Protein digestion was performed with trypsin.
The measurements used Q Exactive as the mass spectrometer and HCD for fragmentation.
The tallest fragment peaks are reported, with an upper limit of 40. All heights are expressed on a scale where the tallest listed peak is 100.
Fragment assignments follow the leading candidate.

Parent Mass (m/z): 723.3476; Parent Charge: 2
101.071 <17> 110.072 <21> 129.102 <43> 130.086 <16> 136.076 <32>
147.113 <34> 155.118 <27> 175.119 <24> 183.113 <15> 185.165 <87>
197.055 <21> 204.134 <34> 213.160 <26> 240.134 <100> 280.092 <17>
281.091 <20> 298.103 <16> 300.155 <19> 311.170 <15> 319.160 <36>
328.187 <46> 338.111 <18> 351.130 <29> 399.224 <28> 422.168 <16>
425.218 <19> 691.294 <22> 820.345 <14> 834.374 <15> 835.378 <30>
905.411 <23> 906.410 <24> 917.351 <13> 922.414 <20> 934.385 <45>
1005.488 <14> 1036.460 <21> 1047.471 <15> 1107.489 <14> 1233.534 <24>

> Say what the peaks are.
| m/z | ion |
|---|---|
| 147.113 | y1 |
| 691.294 | y6 |
| 820.345 | y7 |
| 934.385 | y8 |
| 1047.471 | y9 |
| 1233.534 | y11 |
| 213.160 | b2 |
| 328.187 | b3 |
| 399.224 | b4 |
| 129.102 | y1-H2O |
| 130.086 | y1-NH3 |
| 185.165 | a2 |
| 300.155 | internal-IDA |

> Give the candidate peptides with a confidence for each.
VIDAINESNNNDK
ID confidence: almost certain
Not ruled out: n/a

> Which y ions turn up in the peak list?
y1, y6, y7, y8, y9 and y11.